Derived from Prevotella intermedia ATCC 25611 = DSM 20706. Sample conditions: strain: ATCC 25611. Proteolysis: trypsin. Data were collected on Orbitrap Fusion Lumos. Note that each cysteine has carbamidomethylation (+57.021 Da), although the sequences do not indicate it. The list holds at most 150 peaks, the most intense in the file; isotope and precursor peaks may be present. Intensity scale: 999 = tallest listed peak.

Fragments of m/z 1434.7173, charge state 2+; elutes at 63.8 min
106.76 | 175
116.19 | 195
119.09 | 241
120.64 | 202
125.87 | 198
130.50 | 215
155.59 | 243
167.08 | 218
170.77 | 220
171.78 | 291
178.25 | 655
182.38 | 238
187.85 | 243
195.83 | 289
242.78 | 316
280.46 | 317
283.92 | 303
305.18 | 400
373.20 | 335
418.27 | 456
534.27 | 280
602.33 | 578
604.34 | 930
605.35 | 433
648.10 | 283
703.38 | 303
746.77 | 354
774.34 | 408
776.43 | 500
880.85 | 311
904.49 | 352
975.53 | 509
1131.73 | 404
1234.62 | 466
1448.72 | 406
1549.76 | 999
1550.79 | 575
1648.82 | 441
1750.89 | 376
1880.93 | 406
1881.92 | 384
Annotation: y3+ at 305.18, y4+ at 418.27, b6+ at 602.33, y5+ at 604.34, y5+ iso1 at 605.35, b7+ at 703.38, y7+ at 776.43, y8+ at 904.49, y9+ at 975.53, y11+ at 1234.62, y13+ at 1448.72, y14+ at 1549.76, y15+ at 1648.82, y17+ at 1880.93
Call: VANLGFTEGVMTVTDVMQAQTAWLSAK
Match confidence: 99%
Alternative assignments: none
Modified residues: none | Molecular formula: C126H202N32O40S2 | Error: +0.1 ppm | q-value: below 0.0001